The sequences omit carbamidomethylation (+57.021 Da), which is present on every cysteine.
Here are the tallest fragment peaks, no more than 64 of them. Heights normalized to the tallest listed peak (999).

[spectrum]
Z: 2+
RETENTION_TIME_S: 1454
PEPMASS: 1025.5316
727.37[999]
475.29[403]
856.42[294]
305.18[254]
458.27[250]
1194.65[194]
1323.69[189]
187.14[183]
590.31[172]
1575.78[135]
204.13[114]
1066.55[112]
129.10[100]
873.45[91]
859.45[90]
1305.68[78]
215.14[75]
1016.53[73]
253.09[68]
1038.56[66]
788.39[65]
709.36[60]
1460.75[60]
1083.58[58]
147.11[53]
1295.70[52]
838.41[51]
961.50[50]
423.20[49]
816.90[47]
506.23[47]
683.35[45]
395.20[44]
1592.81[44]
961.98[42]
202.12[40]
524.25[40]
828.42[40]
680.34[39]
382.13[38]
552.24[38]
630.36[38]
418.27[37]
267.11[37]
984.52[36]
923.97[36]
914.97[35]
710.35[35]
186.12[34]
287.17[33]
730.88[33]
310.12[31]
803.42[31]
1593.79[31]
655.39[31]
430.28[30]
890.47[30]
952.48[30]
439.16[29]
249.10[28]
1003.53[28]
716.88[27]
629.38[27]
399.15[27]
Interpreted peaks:
- 147.11: y1
- 204.13: y2
- 305.18: y3
- 418.27: y4
- 475.29: y5
- 590.31: y6
- 215.14: b2
- 458.27: b4
- 727.37: b7
- 856.42: b8
- 1066.55: b10
- 1194.65: b11
- 1323.69: b12
- 1460.75: b13
- 730.88: b13++
- 1575.78: b14
- 788.39: b14++
- 816.90: b15++
- 873.45: b16++
- 923.97: b17++
- 952.48: b18++
- 129.10: y1-H2O
- 186.12: y2-H2O
- 287.17: y3-H2O
- 709.36: b7-H2O
- 710.35: b7-NH3
- 838.41: b8-H2O
- 1305.68: b12-H2O
- 914.97: b17-H2O++
- 187.14: a2
- 430.28: a4
- 828.42: a8
- 1038.56: a10
- 1295.70: a12
- 1016.53: parent-H2O++
- 249.10: int(EH-H2O)
- 253.09: int(HD)
- 267.11: int(EH)
- 310.12: int(HDG)
- 382.13: int(EHD)
- 395.20: int(KEH)
- 399.15: int(PGDE)
- 423.20: int(HDGI)
- 439.16: int(EHDG)
Proposed sequence: TISRPGDEPLKEHDGITGK
Match probability: 99%
Lower-ranked matches: none in contention
Monoisotopic mass: 2049.0491 Da; Share of listed intensity explained: 86%; Neutral mass: 2049.049 Da

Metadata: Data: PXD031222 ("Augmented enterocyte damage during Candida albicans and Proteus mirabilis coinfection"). Species listed for the study: Candida albicans and Proteus mirabilis HI4320. Experimental condition: strain: HI4320; medium: KBM cell culture medium; treatment: none (unconditioned medium); time: 5 h. The protein sample was treated with trypsin for digestion. MS/MS acquired on Q Exactive HF.